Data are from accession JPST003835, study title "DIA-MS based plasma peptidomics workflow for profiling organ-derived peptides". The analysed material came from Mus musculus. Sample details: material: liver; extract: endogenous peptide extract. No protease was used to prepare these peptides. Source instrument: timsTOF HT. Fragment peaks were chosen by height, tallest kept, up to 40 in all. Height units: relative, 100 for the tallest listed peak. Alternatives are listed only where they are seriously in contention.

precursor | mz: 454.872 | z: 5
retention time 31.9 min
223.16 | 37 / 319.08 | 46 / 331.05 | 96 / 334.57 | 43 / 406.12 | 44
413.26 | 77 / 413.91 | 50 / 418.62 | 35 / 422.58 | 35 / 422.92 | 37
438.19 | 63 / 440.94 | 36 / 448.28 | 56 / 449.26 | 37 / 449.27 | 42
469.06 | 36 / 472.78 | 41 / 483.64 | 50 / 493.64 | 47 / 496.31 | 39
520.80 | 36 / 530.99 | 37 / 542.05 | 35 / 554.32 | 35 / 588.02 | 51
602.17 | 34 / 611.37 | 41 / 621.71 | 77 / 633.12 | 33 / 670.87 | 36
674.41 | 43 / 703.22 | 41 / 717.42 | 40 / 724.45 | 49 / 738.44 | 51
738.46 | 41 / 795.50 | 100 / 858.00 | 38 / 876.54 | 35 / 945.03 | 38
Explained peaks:
422.58  b10 3+
738.44  b12 2+ +PL
945.03  b15 2+ +IYH
422.92  b10 3+ isotope
ID: [+42.0106]-AEARKRRELLPLIYHHLL (0.60)
Neutral mass: 2269.324 Da